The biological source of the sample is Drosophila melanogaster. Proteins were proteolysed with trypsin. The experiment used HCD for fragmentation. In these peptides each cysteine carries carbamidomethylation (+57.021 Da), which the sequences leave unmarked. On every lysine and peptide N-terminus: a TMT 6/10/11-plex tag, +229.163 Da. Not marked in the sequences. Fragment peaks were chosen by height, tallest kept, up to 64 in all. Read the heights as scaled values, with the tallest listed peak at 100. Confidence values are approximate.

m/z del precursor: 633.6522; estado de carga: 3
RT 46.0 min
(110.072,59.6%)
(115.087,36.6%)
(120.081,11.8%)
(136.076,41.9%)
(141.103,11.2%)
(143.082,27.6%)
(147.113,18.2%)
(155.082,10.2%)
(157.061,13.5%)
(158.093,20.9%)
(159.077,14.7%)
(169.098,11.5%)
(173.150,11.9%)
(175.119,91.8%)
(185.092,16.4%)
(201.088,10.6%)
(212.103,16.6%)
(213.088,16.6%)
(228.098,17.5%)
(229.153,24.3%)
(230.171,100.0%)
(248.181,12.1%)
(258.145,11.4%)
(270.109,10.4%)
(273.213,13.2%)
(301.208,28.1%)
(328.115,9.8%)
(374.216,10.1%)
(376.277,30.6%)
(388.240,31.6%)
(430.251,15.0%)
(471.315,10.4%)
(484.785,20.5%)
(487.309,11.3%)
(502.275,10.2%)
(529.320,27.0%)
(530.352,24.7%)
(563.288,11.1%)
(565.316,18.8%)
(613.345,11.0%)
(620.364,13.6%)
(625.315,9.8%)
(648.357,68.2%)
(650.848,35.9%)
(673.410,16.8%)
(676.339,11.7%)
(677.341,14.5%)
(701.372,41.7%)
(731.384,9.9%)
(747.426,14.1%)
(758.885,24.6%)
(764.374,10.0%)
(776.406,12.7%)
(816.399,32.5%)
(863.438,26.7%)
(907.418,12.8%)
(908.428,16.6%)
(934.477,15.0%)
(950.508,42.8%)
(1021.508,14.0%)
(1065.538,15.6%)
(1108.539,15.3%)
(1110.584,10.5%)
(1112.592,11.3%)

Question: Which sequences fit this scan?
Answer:
#1 ASPYVSSAGSSSSGAGAAR [99%]

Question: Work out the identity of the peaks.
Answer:
y1: 175.119
y4: 374.216
y6: 502.275
y8: 676.339
y11: 907.418
b1: 301.208
b2: 388.240
b4: 648.357
b5: 747.426
y1-NH3: 158.093
a1: 273.213
a4: 620.364
imm Y: 136.076
intact tag: 230.171